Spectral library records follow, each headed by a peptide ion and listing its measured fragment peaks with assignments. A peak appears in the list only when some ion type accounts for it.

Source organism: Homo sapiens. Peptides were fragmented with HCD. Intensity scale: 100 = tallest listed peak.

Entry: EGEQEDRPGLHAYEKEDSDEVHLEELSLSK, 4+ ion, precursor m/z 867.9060
110.071 / 31 = Imm-H
129.102 / 16 = y1-H2O
130.086 / 8 = y1-NH3
147.113 / 12 = y1
216.133 / 7 = y2-H2O
234.144 / 23 = y2
237.134 / 6 = VH internal
251.150 / 6 = LH internal
298.103 / 3 = b3-H2O
347.228 / 7 = y3
434.259 / 10 = y4
528.289 / 43 = y9 2+
547.345 / 10 = y5
577.822 / 22 = y10 2+
615.777 / 8 = b11-H2O 2+
616.275 / 8 = b11-NH3 2+
624.781 / 25 = b11 2+
633.339 / 6 = y11-H2O 2+
642.346 / 9 = y11 2+
651.300 / 8 = b12-H2O 2+
660.300 / 22 = b12 2+
676.382 / 11 = y6
688.240 / 6 = b6
741.016 / 5 = y19 3+
741.352 / 7 = y19 3+ iso1
741.833 / 7 = b13 2+
742.332 / 9 = b13 2+ iso1
743.375 / 10 = y13 2+
772.332 / 5 = b20 3+
786.709 / 4 = y20 3+
792.369 / 4 = y14-NH3 2+
797.338 / 5 = b14-H2O 2+
800.884 / 3 = y14 2+
805.432 / 36 = y7
806.353 / 9 = b14 2+
806.858 / 9 = b14 2+ iso1
844.338 / 6 = b7
851.033 / 17 = b22 3+
863.399 / 80 = parent-H2O 4+
863.651 / 100 = parent-NH3 4+
863.901 / 94 = parent-NH3 4+ iso1
870.398 / 6 = b15 2+
888.732 / 10 = b23 3+
918.513 / 47 = y8
927.782 / 8 = y24 3+
929.457 / 11 = y16 2+
931.743 / 7 = b24 3+
966.122 / 5 = y25 3+
974.761 / 14 = b25 3+
984.963 / 7 = y17-H2O 2+
992.434 / 12 = b17 2+
993.974 / 10 = y17 2+
1009.148 / 5 = y26 3+
1012.456 / 9 = b26 3+
1041.470 / 10 = b27 3+
1055.574 / 22 = y9
1075.508 / 13 = y18 2+
1084.467 / 6 = b19-H2O 2+
1093.465 / 16 = b19 2+
1102.500 / 5 = y19-NH3 2+
1111.034 / 9 = y19 2+
1111.514 / 20 = b10
1148.977 / 10 = b20-H2O 2+
1157.992 / 22 = b20 2+
1198.517 / 10 = b21-H2O 2+
1207.524 / 24 = b21 2+
1248.555 / 8 = b11
1319.590 / 3 = b12
How sure: confident

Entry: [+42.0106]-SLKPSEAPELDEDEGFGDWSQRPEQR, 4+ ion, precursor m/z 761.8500
120.081 / 3 = Imm-F
159.091 / 2 = Imm-W
175.118 / 8 = y1
185.091 / 2 = PS internal
199.107 / 19 = PE-CO internal
201.123 / 2 = LD-CO internal
217.081 / 4 = SE internal
225.122 / 6 = b2-H2O
227.067 / 2 = DE-H2O internal
227.102 / 48 = PE internal
229.117 / 6 = LD internal
242.184 / 4 = LK internal
245.076 / 15 = DE internal
298.139 / 4 = EAP internal
302.095 / 3 = DEG internal
303.176 / 29 = y2
314.135 / 7 = PSE internal
340.186 / 12 = PEL internal
353.216 / 3 = b3-H2O
360.103 / 9 = DED internal
371.228 / 9 = b3
378.198 / 3 = b7 2+
385.170 / 21 = PSEA internal
450.736 / 4 = y7 2+
455.214 / 26 = PELD internal
473.188 / 2 = LDED internal
512.248 / 2 = y4-NH3
529.274 / 13 = y4
535.264 / 2 = y8-NH3 2+
543.774 / 62 = y8 2+
555.317 / 3 = b5
584.259 / 3 = PELDE internal
601.288 / 6 = y9 2+
611.265 / 8 = PSEAPE internal
629.797 / 39 = y10 2+
666.341 / 4 = b6-H2O
684.355 / 25 = b6
699.279 / 10 = PELDED internal
703.332 / 25 = y11 2+
727.401 / 7 = a7
731.843 / 100 = y12 2+
737.382 / 22 = b7-H2O
755.391 / 61 = b7
764.004 / 20 = y19 3+
787.357 / 21 = y13-H2O 2+
796.363 / 62 = y13 2+
839.383 / 4 = b22 3+
852.438 / 4 = b8
853.876 / 63 = y14 2+
909.396 / 18 = y15-H2O 2+
918.400 / 52 = y15 2+
963.474 / 4 = b9-H2O
966.911 / 7 = y16-H2O 2+
975.912 / 89 = y16 2+
981.488 / 50 = b9
1023.446 / 7 = y17-H2O 2+
1032.453 / 41 = y17 2+
1086.542 / 4 = y8
1087.963 / 10 = y18-H2O 2+
1094.569 / 7 = b10
1096.969 / 14 = y18 2+
1097.468 / 21 = y18 2+ iso1
1145.491 / 8 = y19 2+
1241.568 / 3 = y10-NH3
How sure: confident